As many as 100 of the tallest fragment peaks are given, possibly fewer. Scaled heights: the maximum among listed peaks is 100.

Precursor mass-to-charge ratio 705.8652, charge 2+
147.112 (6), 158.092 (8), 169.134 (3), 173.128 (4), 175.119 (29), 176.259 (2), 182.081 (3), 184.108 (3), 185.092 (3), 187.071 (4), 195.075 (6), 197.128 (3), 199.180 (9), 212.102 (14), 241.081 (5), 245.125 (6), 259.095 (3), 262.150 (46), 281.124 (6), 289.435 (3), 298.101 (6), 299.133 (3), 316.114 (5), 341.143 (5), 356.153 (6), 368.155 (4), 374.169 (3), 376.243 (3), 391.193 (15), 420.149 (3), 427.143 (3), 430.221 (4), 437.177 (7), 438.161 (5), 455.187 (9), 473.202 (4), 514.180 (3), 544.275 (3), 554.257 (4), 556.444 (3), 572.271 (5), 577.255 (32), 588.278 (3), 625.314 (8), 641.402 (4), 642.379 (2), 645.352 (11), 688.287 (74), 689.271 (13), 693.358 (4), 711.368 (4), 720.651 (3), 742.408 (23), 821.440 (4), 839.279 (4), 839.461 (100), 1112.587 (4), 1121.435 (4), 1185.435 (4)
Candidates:
1) NPSSSVPPPSAGSVK	99%
PTMs: none
Monoisotopic mass: 1409.7151 Da
Bonds covered: 7 of 14
Source protein: LIM domain only protein 7 (LMO7, Q8WWI1)
Protein's organism: Homo sapiens
Measured neutral mass: 1409.716 Da
Order not fixed by the main ion series: N1-P2, P9-V14
Assigned peaks:
147.112  y1
645.352  y7
742.408  y8
839.461  y9
1112.587  y12
212.102  b2
299.133  b3
473.202  b5
572.271  b6
821.440  y9-H2O
195.075  b2-NH3
281.124  b3-H2O
368.155  b4-H2O
455.187  b5-H2O
554.257  b6-H2O
184.108  a2

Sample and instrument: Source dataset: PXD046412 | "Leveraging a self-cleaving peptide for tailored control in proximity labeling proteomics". The specimen is from Homo sapiens. Experimental condition: material: cells; extract: streptavidin pull-down of biotinylated proteins. The peptides result from digestion with trypsin. Acquisition was done on Q Exactive HF. Fragment m/z values are singly charged equivalents where a charge could be assigned, and as recorded otherwise.